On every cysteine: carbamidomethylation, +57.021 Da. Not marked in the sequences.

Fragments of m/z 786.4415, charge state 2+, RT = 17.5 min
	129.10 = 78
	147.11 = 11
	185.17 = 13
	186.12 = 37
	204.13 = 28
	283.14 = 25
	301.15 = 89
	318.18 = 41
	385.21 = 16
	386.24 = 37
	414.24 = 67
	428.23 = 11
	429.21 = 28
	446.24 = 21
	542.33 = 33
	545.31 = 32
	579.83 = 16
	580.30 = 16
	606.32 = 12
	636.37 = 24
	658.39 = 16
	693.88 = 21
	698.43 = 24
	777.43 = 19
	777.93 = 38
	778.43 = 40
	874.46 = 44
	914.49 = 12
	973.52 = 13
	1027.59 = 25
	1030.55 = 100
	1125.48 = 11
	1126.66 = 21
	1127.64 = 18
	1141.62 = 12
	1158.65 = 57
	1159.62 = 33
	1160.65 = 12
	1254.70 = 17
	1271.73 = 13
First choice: GKDIKGVSEIVQNGK - 0.99
Modifications: none
Calculated monoisotopic mass: 1570.8679 Da
Mass error: +0.4 ppm
Organism: Homo sapiens
Observed mass: 1570.868 Da
Residues whose order the peaks leave open: G1-K2, S8-E9
Interpreted peaks:
- y1-H2O, 129.10
- y1, 147.11
- b2, 186.12
- y2, 204.13
- b3-H2O, 283.14
- b3, 301.15
- y3, 318.18
- y7-H2O 2+, 385.21
- a4, 386.24
- b4, 414.24
- y4-H2O, 428.23
- y4-NH3, 429.21
- y4, 446.24
- b5, 542.33
- y5, 545.31
- y11 2+, 579.83
- y12 2+, 636.37
- y6, 658.39
- y13 2+, 693.88
- b7, 698.43
- prec-H2O 2+, 777.43
- prec-NH3 2+, 777.93
- prec-NH3 2+ iso1, 778.43
- y8, 874.46
- b9, 914.49
- y9, 973.52
- b10, 1027.59
- y10, 1030.55
- y11-NH3, 1141.62
- y11, 1158.65
- b12, 1254.70
- y12, 1271.73

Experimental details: Taxonomy: Homo sapiens. Experimental condition: method: Q Exactive, LC-MS/MS. Peptides were produced with trypsin as the protease. Fragmented by HCD.